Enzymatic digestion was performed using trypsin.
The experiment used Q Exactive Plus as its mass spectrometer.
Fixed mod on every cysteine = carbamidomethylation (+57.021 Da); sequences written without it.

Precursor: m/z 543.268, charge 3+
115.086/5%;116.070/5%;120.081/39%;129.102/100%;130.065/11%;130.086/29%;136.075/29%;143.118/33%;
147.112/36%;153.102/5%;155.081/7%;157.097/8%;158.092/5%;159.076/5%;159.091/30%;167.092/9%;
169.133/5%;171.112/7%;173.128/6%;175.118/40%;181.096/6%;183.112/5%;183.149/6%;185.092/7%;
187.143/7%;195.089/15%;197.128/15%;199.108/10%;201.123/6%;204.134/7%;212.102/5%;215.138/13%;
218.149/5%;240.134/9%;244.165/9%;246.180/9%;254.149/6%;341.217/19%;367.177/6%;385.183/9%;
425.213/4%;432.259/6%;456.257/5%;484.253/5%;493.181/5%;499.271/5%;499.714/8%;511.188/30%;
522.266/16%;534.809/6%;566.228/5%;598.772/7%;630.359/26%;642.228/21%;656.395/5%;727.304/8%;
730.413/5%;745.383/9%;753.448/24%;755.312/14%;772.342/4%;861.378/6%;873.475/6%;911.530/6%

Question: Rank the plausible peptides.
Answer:
* HGGSGDMLKDPTWVK: near certain

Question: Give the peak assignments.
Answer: y1-H2O = 129.102; y1-NH3 = 130.086; y1 = 147.112; imm(W) = 159.091; a2 = 167.092; b2 = 195.089; y2 = 246.180; internal-PTW-H2O = 367.177; internal-PTW = 385.183; y3 = 432.259; internal-PTWV = 484.253; b6-H2O = 493.181; b10(2+) = 499.714; b6 = 511.188; b12(2+) = 598.772; y5 = 630.359; b7 = 642.228; y6 = 745.383; b8 = 755.312; y7 = 873.475

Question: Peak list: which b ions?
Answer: b2, b6, b7, b8, b10 and b12.

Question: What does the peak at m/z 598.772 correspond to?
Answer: m/z 598.772 = b12(2+); the first 12 residues (HGGSGDMLKDPT), charge 2+.

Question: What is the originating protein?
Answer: GLNA, glutamine synthase (GLNA, B7G6Q6), residues 51 to 65.